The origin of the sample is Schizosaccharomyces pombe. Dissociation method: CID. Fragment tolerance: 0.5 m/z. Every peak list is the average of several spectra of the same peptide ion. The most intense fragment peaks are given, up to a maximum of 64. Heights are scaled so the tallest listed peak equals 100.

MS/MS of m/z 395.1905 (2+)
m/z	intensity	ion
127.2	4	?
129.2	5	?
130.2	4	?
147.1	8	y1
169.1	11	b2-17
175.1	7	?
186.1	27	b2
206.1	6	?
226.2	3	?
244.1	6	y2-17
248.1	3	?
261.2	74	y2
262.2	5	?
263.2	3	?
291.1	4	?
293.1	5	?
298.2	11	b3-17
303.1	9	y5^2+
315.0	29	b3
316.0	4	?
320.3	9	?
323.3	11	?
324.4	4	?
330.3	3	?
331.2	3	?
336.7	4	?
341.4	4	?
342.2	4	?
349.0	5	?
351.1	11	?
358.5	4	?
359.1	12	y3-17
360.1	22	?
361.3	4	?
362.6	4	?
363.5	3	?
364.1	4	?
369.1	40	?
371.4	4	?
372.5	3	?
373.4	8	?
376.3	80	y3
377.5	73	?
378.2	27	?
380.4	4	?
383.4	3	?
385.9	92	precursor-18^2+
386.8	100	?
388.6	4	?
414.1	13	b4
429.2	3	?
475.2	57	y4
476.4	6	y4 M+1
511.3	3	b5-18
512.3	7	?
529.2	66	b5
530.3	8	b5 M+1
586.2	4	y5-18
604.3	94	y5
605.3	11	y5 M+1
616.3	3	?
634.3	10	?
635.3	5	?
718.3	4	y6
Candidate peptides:
1. ANEVDNK | 0.99
Chemical formula: C31H52N10O14
Theoretical neutral mass: 788.3664 Da
Share of listed intensity explained: 58%
Bonds covered: 6 of 6
Organism: Schizosaccharomyces pombe
Stretches of unproven order: none